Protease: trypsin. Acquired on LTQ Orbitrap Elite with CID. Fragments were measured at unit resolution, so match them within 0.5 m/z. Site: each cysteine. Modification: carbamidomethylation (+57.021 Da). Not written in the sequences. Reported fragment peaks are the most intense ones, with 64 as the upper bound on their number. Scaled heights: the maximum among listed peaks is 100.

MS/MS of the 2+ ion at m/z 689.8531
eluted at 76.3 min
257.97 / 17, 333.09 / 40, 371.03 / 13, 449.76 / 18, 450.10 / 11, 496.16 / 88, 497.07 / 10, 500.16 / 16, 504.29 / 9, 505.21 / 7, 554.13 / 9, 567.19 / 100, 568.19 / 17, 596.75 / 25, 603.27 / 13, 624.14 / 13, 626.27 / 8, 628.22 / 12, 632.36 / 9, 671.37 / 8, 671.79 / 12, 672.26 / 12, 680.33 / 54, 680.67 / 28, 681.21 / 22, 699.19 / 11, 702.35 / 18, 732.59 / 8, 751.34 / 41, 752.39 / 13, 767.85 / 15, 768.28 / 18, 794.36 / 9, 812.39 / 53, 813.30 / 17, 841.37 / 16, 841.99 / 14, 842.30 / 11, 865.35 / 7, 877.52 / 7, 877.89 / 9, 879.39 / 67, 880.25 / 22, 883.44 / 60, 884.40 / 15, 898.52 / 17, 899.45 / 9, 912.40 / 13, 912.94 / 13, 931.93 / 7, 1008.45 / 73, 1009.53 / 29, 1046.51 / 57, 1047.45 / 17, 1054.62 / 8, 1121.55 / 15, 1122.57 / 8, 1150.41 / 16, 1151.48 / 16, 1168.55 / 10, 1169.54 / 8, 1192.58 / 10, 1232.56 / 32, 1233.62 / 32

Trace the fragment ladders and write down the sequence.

The precursor is at m/z 689.8531, its charge is 2+, and its neutral mass is 1377.692 Da.

The y-ion series, read from the C-terminus, with a start of 19.018 (water plus a proton):
y2 333.09: +314.07 = a gap that could be K/Q + W
y3 496.16: +163.07 = Y
y4 567.19: +71.03 = A
y5 680.33: +113.14 = L/I
y6 751.34: +71.01 = A
y7 879.39: +128.05 = K/Q
y8 1008.45: +129.06 = E
y9 1121.55: +113.10 = L/I
y10 1192.58: +71.03 = A
Remaining mass between the last y ion and MH+: 186.12 = a gap that could be W, or A + D, or E + G, or S + V

b series read N-terminus first; origin at a proton (1.007):
b? 257.97: +256.96 = a gap that could be A + W, or C(+57.02) + P, or E + K/Q, or R + T
b? 371.03: +113.06 = L/I
b? 500.16: +129.13 = E
b? 628.22: +128.06 = K/Q
b? 699.19: +70.97 = A
b? 812.39: +113.20 = L/I
b? 883.44: +71.05 = A
b? 1046.51: +163.07 = Y
b? 1232.56: +186.05 = W
Spacing between the final b ion and MH+ minus water: 128.13 = K/Q

So far the sequence reads [186.12 Da]ALE(K/Q)ALAYW(K/Q), with masses in place of the unread parts. Any L could be I.

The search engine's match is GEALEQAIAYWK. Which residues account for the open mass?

- GE: calculated 186.064, observed 186.12
Calculated mass 1377.693 Da; observed 1377.692 Da.

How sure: confident, 99%
Labelled peaks:
* 257.97 = b3
* 333.09 = y2
* 371.03 = b4
* 496.16 = y3
* 497.07 = y3 isotope
* 500.16 = b5
* 567.19 = y4
* 568.19 = y4 isotope
* 596.75 = y10^2+
* 628.22 = b6
* 680.33 = y5
* 680.67 = precursor-18^2+
* 699.19 = b7
* 751.34 = y6
* 752.39 = y6 isotope
* 794.36 = b8-18
* 812.39 = b8
* 813.30 = b8 isotope
* 865.35 = b9-18
* 879.39 = y7
* 880.25 = y7 isotope
* 883.44 = b9
* 884.40 = b9 isotope
* 1008.45 = y8
* 1009.53 = y8 isotope
* 1046.51 = b10
* 1047.45 = b10 isotope
* 1121.55 = y9
* 1122.57 = y9 isotope
* 1192.58 = y10
* 1232.56 = b11
* 1233.62 = b11 isotope